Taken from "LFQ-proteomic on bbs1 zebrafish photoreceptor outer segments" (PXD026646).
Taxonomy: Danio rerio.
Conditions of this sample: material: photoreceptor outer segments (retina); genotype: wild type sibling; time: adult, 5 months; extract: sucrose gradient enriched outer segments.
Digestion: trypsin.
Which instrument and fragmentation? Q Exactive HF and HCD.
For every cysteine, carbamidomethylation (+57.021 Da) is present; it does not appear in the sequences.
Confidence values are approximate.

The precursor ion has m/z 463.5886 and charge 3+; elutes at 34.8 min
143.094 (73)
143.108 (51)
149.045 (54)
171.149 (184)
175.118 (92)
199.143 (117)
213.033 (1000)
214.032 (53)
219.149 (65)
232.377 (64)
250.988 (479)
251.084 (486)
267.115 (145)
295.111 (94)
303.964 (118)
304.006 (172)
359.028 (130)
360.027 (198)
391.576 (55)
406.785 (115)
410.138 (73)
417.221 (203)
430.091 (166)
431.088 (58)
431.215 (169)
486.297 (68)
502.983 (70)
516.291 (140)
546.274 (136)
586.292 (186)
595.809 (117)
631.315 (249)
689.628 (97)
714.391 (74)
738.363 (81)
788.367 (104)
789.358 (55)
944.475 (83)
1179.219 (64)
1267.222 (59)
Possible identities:
1. VVVFTEKPDQAR (99%)
Mods: none; Elemental formula: C62H101N17O19; Calculated monoisotopic mass: 1387.7460 Da; Precursor error: -1.4 ppm; Bonds covered: 6 of 11; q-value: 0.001; Species: Danio rerio; Neutral mass: 1387.744 Da; Residues whose order the peaks leave open: T5-E6, P8-A11
Peak identities: 171.149 [a2]; 175.118 [y1]; 199.143 [b2]; 546.274 [y9++]; 586.292 [y5]; 595.809 [y10++]; 714.391 [y6]; 944.475 [y8]